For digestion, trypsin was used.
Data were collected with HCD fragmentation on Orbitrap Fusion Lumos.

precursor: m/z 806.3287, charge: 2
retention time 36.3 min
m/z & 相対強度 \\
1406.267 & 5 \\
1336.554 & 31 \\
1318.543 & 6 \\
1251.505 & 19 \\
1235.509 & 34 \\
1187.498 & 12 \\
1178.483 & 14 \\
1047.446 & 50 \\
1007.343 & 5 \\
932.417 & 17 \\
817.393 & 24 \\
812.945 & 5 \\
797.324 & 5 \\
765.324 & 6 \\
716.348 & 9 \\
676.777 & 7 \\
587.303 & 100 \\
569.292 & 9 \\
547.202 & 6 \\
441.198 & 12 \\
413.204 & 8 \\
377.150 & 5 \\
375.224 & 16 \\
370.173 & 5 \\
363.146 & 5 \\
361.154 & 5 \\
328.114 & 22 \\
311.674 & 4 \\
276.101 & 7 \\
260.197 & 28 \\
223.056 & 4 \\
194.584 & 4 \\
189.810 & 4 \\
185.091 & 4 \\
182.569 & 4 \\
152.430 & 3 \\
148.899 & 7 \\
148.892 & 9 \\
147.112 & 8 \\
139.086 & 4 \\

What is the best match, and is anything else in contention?
AGM[Oxidation]TGMDDTEPDDIK - very strong, 99%

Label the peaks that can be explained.
147.11 is y1; 260.20 is y2; 276.10 is b3; 328.11 is int. PDD; 370.17 is b5-CH4SO; 375.22 is y3; 377.15 is b4; 441.20 is int. PDDI; 547.20 is b6-H2O; 569.29 is y5-H2O; 587.30 is y5; 716.35 is y6; 797.32 is prec-H2O^2; 817.39 is y7; 932.42 is y8; 1007.34 is b10-H2O; 1047.45 is y9; 1178.48 is y10; 1235.51 is y11; 1318.54 is y12-H2O; 1336.55 is y12

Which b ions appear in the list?
b3 and b4.

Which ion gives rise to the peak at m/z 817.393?
m/z 817.393 corresponds to y7, i.e. the last 7 residues (TEPDDIK), charge 1+.

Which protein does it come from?
Uncharacterized protein (NVIE_027300, A0A060HVE3, Nitrososphaera viennensis), residues 49 to 63.

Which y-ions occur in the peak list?
y1, y2, y3, y5, y6, y7, y8, y9, y10, y11 and y12.